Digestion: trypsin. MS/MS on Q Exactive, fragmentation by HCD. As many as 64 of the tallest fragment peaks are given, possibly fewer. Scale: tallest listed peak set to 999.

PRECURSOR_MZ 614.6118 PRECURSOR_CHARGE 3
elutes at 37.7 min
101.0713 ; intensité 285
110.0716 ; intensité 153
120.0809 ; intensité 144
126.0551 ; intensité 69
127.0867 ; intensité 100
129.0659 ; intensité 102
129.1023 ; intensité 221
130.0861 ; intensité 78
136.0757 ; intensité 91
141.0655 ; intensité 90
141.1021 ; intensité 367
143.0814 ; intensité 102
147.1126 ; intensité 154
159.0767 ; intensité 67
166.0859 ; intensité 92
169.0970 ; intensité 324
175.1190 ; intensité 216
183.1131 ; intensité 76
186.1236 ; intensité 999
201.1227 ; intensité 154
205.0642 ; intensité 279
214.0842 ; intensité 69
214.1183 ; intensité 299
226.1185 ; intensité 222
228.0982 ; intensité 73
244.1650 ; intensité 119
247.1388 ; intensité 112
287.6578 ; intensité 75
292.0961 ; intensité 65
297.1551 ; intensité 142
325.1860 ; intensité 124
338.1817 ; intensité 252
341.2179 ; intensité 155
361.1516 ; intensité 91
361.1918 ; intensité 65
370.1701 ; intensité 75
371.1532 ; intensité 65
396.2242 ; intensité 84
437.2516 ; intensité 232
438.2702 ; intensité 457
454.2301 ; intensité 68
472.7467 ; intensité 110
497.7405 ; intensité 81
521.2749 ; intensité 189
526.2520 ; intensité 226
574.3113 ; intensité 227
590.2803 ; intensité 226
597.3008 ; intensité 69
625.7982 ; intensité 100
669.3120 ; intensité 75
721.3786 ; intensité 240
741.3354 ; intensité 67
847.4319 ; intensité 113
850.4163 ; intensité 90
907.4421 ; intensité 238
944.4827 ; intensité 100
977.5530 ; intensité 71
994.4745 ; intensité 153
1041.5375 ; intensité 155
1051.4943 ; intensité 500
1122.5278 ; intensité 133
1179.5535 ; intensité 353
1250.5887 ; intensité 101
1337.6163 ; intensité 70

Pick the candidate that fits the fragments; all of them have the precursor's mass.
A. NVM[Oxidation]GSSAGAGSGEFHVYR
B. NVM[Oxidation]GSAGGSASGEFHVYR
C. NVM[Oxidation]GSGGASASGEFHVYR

Pick A, NVM[Oxidation]GSSAGAGSGEFHVYR. How many b and y ions match? 23 for A, 17 for B and 17 for C.

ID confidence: 99%
Fragment annotation: int AG-CO (101.0713); immonium H (110.0716); immonium F (120.0809); int AG (129.0659); immonium Y (136.0757); int SA-H2O (141.0655); int SA (159.0767); y1 (175.1190); a2 (186.1236); int M[Oxidation]G (205.0642); b2 (214.1183); y4++ (287.6578); int M[Oxidation]GS (292.0961); b3-CH4SO (297.1551); y2 (338.1817); b3 (361.1516); y5++ (361.1918); y3 (437.2516); y8++ (497.7405); y9++ (526.2520); y4 (574.3113); y11++ (590.2803); y12++ (625.7982); y13++ (669.3120); y5 (721.3786); y15++ (741.3354); y6 (850.4163); y7 (907.4421); y8 (994.4745); y9 (1051.4943); y10 (1122.5278); y11 (1179.5535); y12 (1250.5887); y13 (1337.6163)